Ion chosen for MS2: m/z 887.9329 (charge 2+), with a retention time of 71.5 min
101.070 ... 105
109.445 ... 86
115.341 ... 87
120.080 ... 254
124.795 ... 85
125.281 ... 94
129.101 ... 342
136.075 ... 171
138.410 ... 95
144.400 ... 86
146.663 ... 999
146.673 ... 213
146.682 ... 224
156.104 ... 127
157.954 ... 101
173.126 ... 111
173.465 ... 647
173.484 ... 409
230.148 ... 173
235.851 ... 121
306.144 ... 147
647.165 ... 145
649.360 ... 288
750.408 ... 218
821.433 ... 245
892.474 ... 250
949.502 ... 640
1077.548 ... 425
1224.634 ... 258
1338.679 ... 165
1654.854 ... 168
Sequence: FASMNFQGAATPTYIR
Conf.: 99%
Molecular formula: C80H119N21O23S | Calculated mass: 1773.8508 Da | Share of listed intensity explained: 42% | Cleavages seen: 9 of 15 | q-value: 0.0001 | Order not fixed by the main ion series: F1-S3, P12-R16
Interpreted peaks: 101.07 = Imm-Q; 120.08 = Imm-F; 136.08 = Imm-Y; 306.14 = b3+; 649.36 = y5+; 750.41 = y6+; 821.43 = y7+; 892.47 = y8+; 949.50 = y9+; 1077.55 = y10+; 1224.63 = y11+; 1338.68 = y12+

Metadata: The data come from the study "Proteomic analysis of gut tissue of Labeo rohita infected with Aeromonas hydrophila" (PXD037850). Organism: Labeo rohita. Experimental condition: material: intestine tissue; treatment: vehicle (PBS injection); time: 48 hours post infection. Cleaved with trypsin. Measured on Orbitrap Fusion (HCD).